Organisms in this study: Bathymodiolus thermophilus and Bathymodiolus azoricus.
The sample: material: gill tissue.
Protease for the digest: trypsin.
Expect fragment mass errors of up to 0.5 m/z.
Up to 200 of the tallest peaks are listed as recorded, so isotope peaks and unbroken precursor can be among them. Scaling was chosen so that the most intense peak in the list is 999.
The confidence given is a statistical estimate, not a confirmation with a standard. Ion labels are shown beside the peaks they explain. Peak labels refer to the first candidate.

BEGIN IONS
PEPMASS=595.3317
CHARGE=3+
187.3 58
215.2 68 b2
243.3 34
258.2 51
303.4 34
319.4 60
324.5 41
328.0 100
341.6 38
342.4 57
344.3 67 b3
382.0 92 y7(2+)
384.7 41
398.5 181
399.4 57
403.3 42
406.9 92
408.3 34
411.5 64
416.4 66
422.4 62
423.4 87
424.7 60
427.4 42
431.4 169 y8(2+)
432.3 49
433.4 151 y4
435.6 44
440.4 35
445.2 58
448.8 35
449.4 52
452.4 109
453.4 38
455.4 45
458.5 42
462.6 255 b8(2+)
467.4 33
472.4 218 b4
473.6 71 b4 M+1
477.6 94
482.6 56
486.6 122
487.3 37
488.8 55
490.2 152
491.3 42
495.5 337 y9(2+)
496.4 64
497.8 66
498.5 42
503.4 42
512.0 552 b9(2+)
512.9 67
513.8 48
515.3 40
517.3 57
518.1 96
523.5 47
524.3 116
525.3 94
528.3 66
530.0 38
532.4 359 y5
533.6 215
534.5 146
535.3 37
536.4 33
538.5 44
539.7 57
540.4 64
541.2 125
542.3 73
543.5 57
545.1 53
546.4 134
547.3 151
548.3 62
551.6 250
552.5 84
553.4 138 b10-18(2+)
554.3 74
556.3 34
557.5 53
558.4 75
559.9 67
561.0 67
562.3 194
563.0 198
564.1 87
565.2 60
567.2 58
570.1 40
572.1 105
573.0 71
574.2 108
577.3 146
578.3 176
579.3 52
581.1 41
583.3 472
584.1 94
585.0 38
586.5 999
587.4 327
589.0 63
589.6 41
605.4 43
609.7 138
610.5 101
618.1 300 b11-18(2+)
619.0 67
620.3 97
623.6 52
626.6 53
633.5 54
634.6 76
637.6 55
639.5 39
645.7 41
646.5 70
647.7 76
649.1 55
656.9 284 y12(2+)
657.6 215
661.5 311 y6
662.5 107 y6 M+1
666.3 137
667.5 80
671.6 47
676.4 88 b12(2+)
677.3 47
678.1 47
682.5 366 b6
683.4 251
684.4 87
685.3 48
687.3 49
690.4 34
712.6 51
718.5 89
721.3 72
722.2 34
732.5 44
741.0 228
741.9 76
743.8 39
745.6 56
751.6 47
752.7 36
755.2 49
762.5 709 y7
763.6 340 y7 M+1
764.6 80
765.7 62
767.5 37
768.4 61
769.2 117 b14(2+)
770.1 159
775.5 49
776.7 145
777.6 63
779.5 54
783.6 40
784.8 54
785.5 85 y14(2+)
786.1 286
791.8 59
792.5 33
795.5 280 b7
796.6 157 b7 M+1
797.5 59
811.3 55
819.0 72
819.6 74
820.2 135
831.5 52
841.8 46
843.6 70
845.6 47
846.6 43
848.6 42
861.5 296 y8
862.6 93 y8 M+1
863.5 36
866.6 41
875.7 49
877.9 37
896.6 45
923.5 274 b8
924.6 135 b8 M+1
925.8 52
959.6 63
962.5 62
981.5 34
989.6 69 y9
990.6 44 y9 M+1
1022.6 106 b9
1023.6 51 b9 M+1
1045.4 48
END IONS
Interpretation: TLEQPIIQVTEVNATK - 99%
Precursor error: +0.3 ppm
Matched intensity: 33%
Backbone bonds with an ion: 11 of 15